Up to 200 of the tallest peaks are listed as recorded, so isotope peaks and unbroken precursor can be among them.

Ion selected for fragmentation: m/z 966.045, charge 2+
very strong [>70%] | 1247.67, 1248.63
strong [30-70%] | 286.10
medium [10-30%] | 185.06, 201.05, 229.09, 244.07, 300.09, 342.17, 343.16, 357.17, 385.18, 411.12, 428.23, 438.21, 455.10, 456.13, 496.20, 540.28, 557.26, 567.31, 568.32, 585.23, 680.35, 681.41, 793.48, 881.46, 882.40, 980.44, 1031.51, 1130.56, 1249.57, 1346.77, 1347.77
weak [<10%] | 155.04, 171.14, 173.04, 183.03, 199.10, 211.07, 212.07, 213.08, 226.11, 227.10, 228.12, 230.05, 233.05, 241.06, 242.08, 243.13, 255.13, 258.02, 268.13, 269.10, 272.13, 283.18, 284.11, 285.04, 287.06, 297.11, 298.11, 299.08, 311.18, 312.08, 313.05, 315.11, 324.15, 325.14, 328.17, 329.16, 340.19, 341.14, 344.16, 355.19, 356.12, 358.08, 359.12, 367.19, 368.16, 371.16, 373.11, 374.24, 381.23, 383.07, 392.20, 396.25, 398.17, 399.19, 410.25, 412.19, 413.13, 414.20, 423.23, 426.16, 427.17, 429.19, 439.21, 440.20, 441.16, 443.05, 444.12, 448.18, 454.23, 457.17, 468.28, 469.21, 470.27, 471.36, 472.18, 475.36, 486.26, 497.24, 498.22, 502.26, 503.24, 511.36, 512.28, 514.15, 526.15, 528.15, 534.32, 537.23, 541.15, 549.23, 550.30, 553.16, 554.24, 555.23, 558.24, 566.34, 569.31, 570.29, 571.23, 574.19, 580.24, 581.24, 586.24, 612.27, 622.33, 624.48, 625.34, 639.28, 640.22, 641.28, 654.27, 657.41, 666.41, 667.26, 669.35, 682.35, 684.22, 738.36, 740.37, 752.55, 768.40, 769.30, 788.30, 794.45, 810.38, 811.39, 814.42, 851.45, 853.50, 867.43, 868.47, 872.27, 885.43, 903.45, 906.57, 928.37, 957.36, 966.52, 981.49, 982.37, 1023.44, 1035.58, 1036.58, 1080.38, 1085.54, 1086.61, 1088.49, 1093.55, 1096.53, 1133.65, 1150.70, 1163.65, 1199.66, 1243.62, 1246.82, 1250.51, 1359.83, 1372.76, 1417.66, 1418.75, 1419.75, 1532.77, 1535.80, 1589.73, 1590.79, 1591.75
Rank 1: EVLGDAVPDEILIEAVLK[Label:13C(6)15N(2)] (prob. 99%)
Mods: a heavy SILAC label on K18 | Intensity explained: 31% | From protein: HBS1-like protein (HBS1L, Q9Y450) | Position in protein: 90-107 | Residues the ladder does not order: E1-V2
Identified fragments: 1247.67 = y11, 1248.63 = y11 isotope, 201.05 = a2, 229.09 = b2, 567.31 = y5, 585.23 = b6, 496.20 = b5-18, 342.17 = b3, 1347.77 = y12 isotope, 1346.77 = y12, 438.21 = y4, 557.26 = a6, 793.48 = y7, 680.35 = y6, 399.19 = b4, 324.15 = b3-18, 586.24 = b6 isotope, 155.04 = y1, 211.07 = b2-18, 684.22 = b7, 268.13 = y2, 371.16 = a4, 794.45 = y7 isotope, 1150.70 = y10, 486.26 = a5, 497.24 = b5-18 isotope, 906.57 = y8, 1035.58 = y9, 514.15 = b5, 367.19 = y3, 381.23 = b4-18, 1133.65 = y10-17, 1532.77 = y14, 1036.58 = y9 isotope

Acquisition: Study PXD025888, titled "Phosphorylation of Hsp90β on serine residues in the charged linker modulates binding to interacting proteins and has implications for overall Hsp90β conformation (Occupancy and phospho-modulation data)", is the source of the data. The sample was obtained from Homo sapiens. Spectra were acquired on Orbitrap Fusion. The fragment scans are low resolution (about ±0.5 m/z).